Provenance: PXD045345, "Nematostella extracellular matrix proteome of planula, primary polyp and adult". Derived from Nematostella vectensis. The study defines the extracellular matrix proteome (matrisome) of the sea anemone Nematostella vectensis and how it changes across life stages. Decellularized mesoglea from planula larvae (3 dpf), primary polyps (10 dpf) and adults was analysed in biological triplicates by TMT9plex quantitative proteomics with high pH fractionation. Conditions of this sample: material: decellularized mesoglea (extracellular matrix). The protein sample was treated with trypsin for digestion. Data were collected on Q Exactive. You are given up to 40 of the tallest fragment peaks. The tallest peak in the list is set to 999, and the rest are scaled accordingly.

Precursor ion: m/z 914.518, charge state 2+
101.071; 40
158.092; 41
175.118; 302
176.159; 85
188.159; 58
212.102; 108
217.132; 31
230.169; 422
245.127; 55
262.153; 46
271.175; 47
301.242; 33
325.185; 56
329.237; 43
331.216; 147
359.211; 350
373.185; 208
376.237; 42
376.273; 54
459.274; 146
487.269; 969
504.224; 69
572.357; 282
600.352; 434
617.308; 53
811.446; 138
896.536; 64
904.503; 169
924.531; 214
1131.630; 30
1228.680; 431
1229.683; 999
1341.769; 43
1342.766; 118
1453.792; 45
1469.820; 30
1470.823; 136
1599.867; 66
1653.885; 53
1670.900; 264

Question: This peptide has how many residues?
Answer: 13 residues in total.

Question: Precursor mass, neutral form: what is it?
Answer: Multiplying (m/z − 1.00728) by 2 gives a neutral mass of 1827.021 Da.

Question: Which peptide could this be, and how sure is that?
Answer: {"(tmt)-EQIPNIPFQMLLR": 0.99}

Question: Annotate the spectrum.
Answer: 101.071 -> Q immonium, 158.092 -> y1-NH3+, 175.118 -> y1+, 212.102 -> int. PN, 217.132 -> int. PF-CO, 230.169 -> whole tag, 245.127 -> int. PF, 271.175 -> y2-NH3+, 325.185 -> int. IPN, 331.216 -> a1+, 359.211 -> b1+, 373.185 -> int. PFQ, 459.274 -> a2+, 487.269 -> b2+, 504.224 -> int. PFQM, 572.357 -> a3+, 600.352 -> b3+, 617.308 -> int. PFQML, 811.446 -> b5+, 896.536 -> a6+, 904.503 -> y7+, 924.531 -> b6+, 1131.630 -> y9+, 1228.680 -> y10+, 1341.769 -> y11+, 1469.820 -> y12+

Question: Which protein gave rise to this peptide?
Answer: Pyruvate carboxylase (NEMVEDRAFT_v1g178585, A7RIZ1), residues 650 to 662 (shared; other genes: 1).

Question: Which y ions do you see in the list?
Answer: y1, y7, y9, y10, y11 and y12.

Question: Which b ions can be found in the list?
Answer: b1, b2, b3, b5 and b6.

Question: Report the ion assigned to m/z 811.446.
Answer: Ion b5+ is the peak at m/z 811.446: the first 5 residues (EQIPN), charge 1+.